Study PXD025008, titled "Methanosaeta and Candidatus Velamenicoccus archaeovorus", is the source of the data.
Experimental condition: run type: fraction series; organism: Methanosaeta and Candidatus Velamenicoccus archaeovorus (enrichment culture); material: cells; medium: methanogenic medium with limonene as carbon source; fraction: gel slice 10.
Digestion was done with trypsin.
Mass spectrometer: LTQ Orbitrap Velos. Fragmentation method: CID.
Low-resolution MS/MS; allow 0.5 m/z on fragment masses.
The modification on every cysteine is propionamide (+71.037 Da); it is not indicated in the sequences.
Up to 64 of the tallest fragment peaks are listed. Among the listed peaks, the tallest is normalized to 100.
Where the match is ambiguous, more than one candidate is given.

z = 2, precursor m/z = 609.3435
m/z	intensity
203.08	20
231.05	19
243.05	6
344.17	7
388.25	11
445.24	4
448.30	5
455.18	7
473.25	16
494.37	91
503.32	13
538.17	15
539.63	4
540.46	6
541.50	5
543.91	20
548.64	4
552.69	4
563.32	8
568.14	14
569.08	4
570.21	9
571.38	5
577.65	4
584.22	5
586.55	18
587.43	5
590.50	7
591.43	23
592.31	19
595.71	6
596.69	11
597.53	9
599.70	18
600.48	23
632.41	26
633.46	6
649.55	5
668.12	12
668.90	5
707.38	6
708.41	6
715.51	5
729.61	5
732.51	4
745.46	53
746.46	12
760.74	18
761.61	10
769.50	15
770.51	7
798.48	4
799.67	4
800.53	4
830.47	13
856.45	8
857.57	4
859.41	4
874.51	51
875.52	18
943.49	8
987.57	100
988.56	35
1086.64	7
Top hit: MVLEIEDIKK, 0.99
Monoisotopic mass: 1216.6737 Da
Precursor mass error: -1.0 ppm
Measured neutral mass: 1216.672 Da
Peak labels: a2 203.08, b2 231.05, b3 344.17, y3 388.25, a4 445.24, b4-H2O 455.18, b4 473.25, y8++ 494.37, y4 503.32, y9++ 543.91, precursor-H2O++ 600.48, y5 632.41, y5 13C 633.46, b6 715.51, y6 745.46, y6 13C 746.46, b7 830.47, y7-H2O 856.45, y7 874.51, y7 13C 875.52, b8 943.49, y8 987.57, y8 13C 988.56, y9 1086.64